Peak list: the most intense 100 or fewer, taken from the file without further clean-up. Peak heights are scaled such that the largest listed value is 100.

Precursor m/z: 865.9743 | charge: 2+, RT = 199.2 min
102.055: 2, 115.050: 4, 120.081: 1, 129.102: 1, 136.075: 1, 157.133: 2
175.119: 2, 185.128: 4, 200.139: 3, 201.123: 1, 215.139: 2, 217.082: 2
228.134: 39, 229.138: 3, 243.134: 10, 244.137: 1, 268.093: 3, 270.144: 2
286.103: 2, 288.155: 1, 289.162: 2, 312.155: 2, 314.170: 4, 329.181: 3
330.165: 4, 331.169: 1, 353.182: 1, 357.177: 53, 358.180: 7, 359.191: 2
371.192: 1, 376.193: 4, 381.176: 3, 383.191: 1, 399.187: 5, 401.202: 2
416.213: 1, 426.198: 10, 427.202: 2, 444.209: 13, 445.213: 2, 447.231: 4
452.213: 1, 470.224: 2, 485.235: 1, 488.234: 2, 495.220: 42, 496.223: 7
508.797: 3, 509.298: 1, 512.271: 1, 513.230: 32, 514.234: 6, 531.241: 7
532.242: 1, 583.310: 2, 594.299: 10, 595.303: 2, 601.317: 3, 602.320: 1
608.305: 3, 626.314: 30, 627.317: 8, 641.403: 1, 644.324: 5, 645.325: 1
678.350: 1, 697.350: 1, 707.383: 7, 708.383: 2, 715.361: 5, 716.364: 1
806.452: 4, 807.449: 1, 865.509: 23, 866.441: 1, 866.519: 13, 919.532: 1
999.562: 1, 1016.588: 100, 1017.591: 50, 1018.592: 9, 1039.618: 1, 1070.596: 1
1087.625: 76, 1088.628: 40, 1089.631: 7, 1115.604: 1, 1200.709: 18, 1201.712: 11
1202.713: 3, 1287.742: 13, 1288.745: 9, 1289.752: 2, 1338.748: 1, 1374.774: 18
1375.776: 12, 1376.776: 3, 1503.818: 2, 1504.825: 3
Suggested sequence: [Carbamyl]-ALESSIAPIVIFASNR
Match confidence: 99%
PTMs: carbamylation on the N-terminus
Elemental formula: C77H127N21O24
Monoisotopic mass: 1729.9363 Da
Mass error: -1.3 ppm
Taxon: Homo sapiens
Stretches of unproven order: none
Annotated peaks:
- 175.119: y1
- 289.162: y2
- 376.193: y3
- 447.231: y4
- 594.299: y5
- 707.383: y6
- 806.452: y7
- 919.532: y8
- 1016.588: y9
- 508.797: y9^2+
- 1087.625: y10
- 1200.709: y11
- 1287.742: y12
- 1374.774: y13
- 1503.818: y14
- 115.050: b1
- 228.134: b2
- 357.177: b3
- 444.209: b4
- 531.241: b5
- 644.324: b6
- 715.361: b7
- 358.180: y3-H2O
- 999.562: y9-NH3
- 1070.596: y10-NH3
- 426.198: b4-H2O
- 513.230: b5-H2O
- 626.314: b6-H2O
- 697.350: b7-H2O
- 200.139: a2
- 329.181: a3
- 416.213: a4
- 157.133: int(IA-CO)
- 185.128: int(IA)
- 201.123: int(SI)
- 215.139: int(LE-CO)
- 217.082: int(ES)
- 243.134: int(LE)
- 270.144: int(SSI-H2O)
- 288.155: int(SSI)
- 312.155: int(LES-H2O)
- 330.165: int(LES)
- 359.191: int(SSIA)
- 641.403: int(PIVIFA)
- 102.055: E immonium
- 120.081: F immonium
- 229.138: b2 iso1
- 244.137: int(LE) iso1
- 331.169: int(LES) iso1
- 427.202: b4-H2O iso1
- 445.213: b4 iso1
- 509.298: y9^2+ iso1
- 514.234: b5-H2O iso1
- 532.242: b5 iso1
- 595.303: y5 iso1
- 627.317: b6-H2O iso1
- 645.325: b6 iso1
- 708.383: y6 iso1
- 716.364: b7 iso1
- 807.449: y7 iso1
- 1017.591: y9 iso1
- 1018.592: y9 iso2
- 1088.628: y10 iso1
- 1089.631: y10 iso2
- 1201.712: y11 iso1
- 1202.713: y11 iso2
- 1288.745: y12 iso1
- 1289.752: y12 iso2
- 1375.776: y13 iso1
- 1376.776: y13 iso2
- 1504.825: y14 iso1

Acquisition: Taxon: Homo sapiens. Recorded for this sample: material: cells; strain: 143B.TK- and its rho0 derivative (mixed); method: SILAC labelling, Q Exactive; silac mix: rho0 cells versus parental 143B.TK- cells. For digestion, trypsin was used. These are HCD spectra.